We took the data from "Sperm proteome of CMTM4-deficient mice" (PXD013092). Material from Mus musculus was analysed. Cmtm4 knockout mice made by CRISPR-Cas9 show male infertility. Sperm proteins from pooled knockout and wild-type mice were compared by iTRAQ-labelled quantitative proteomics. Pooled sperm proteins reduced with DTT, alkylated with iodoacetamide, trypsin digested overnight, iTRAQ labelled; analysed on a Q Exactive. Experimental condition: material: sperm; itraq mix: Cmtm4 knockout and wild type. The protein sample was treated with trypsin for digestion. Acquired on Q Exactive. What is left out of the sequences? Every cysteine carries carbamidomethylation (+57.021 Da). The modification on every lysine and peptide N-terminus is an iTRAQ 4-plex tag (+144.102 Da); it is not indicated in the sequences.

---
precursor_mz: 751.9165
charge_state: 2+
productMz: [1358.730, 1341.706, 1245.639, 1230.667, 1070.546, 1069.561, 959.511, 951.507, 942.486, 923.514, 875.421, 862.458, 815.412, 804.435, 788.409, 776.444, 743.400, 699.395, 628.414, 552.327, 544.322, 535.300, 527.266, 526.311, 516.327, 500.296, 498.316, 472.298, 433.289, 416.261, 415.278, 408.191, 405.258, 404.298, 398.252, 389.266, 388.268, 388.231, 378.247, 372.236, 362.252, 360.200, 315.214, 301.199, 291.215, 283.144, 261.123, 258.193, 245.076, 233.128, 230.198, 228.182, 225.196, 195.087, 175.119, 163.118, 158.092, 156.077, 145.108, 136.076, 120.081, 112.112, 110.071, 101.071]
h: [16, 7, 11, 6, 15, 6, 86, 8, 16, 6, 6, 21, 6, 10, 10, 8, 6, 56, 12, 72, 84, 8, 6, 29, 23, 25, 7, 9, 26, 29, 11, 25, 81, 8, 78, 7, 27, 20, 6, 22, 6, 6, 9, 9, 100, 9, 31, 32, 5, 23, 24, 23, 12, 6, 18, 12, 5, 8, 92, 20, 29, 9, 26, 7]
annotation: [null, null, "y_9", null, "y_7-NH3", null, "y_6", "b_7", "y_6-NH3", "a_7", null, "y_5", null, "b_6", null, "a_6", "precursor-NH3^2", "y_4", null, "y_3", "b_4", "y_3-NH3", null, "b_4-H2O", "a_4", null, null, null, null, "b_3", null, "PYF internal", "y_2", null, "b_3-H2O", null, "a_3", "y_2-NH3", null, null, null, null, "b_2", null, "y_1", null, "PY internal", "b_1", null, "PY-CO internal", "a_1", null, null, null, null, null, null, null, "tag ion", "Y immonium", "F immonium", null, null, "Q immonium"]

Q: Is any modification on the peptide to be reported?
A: Modifications to report: none.

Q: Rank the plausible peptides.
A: {"LGTQPYFFNK": "confident"}

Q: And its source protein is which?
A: Metaxin-2 (Mtx2, O88441), residues 197 to 206.

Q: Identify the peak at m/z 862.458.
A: Assignment for m/z 862.458: y_5, i.e. the last 5 residues (YFFNK), charge 1+.